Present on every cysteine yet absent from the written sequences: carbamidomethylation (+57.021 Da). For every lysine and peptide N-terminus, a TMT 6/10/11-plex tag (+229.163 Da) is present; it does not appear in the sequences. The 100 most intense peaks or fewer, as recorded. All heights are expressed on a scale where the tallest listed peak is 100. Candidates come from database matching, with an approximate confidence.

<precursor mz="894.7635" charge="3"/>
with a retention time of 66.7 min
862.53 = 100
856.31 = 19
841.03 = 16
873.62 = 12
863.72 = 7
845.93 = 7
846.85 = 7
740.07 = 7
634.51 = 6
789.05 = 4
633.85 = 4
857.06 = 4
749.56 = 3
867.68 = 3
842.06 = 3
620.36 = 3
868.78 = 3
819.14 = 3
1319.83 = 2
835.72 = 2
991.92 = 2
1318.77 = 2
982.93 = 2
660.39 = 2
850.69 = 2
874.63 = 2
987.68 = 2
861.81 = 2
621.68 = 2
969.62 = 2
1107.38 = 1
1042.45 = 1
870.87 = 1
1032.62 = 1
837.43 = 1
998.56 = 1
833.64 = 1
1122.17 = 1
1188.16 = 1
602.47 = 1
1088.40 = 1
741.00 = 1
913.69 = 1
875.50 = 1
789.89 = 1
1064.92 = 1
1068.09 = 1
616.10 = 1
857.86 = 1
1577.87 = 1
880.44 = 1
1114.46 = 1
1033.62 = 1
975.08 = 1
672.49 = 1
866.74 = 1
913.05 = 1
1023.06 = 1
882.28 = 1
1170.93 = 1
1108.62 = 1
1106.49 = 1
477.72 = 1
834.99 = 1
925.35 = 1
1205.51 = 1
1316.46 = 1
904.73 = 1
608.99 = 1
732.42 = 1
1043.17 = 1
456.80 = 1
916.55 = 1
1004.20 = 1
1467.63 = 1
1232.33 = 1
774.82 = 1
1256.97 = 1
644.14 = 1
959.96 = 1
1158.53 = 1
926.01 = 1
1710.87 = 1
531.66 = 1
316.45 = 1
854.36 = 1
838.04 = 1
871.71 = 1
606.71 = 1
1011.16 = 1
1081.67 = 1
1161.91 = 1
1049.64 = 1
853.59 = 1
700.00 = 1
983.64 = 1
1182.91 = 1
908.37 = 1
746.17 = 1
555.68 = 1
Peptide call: ILVSSSRPQS[Phospho]PDHM[Oxidation]SDASISSR
Estimated probability: 70%
Competing matches: ILVSSS[Phospho]RPQSPDHM[Oxidation]SDASISSR (prob. 5%); ILVS[Phospho]SSRPQSPDHM[Oxidation]SDASISSR (prob. 5%); ILVSS[Phospho]SRPQSPDHM[Oxidation]SDASISSR (prob. 5%)
These differ only in where the modification sits.
Organism: Mus musculus; Neutral mass: 2681.269 Da
Peak identities, taking the likeliest candidate: 620.36 y6+, 633.85 b10-H3PO4++, 740.07 b12-H3PO4++, 789.05 b12++, 856.31 y15++, 862.53 prec-H3PO4+++, 982.93 b16-H3PO4++, 1318.77 y12+

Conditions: Biological source: Mus musculus. Conditions of this sample: material: striatum; treatment: L-DOPA; extract: phosphopeptide enrichment (Fe-NTA). Proteins were subjected to digestion with trypsin. The mass spectrometer used was Orbitrap Fusion, with CID as the fragmentation method. Fragment m/z values are accurate only to about 0.5.